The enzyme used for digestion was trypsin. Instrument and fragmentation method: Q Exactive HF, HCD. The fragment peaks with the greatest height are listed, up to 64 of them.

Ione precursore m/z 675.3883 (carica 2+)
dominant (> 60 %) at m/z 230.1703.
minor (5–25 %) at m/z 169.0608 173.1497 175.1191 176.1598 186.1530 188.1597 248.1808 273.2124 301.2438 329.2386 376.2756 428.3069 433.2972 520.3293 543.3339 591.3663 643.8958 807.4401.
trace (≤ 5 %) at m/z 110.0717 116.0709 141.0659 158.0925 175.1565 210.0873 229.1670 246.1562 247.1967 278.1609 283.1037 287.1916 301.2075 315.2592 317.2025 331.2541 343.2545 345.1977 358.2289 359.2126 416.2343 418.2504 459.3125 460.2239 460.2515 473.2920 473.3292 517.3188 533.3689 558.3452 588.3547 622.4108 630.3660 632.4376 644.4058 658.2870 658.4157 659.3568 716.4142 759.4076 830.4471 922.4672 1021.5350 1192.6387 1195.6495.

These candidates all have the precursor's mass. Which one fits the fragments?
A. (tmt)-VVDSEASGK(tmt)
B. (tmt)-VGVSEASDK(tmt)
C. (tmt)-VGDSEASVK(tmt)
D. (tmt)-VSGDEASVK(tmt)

Result: A, (tmt)-VVDSEASGK(tmt).

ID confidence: 99%
Explained peaks:
mz,ion
230.17,cleaved tag
301.24,a1
329.24,b1
376.28,y1
428.31,b2
433.30,y2
520.33,y3
543.33,b3
591.37,y4
630.37,b4
759.41,b5
807.44,y6
830.45,b6
922.47,y7
1021.54,y8